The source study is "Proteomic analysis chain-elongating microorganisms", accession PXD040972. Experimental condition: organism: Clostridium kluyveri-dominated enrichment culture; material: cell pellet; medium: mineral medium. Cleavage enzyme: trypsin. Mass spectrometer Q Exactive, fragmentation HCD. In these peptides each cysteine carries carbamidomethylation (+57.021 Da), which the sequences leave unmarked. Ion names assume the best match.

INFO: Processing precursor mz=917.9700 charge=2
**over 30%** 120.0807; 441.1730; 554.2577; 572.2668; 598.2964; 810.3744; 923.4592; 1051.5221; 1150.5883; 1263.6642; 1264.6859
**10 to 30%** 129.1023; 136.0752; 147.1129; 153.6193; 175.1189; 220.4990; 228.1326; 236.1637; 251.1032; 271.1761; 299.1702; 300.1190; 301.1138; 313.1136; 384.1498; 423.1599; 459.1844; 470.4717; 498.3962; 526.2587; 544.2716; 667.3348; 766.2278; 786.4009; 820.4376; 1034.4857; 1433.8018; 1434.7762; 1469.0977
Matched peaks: 120.0807 = imm. F, 175.1189 = y1, 228.1326 = internal VQ, 299.1702 = internal GAGI, 301.1138 = internal GDGA, 313.1136 = b4-H2O, 384.1498 = b5-H2O, 441.1730 = b6-H2O, 459.1844 = b6, 526.2587 = y8(2+), 544.2716 = a7, 554.2577 = b7-H2O, 572.2668 = b7, 598.2964 = y4, 667.3348 = b8-H2O, 810.3744 = y6, 923.4592 = y7, 1034.4857 = y8-NH3, 1051.5221 = y8, 1150.5883 = y9, 1263.6642 = y10
Assignment: TGDGAGILVQIPDEFFR
Posterior probability: 0.99
PTMs: none
Formula: C83H127N21O26
Calculated mass: 1833.9261 Da
Matched intensity: 66%
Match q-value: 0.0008
Order taken from the database: T1-G6, P12-D13, E14-F16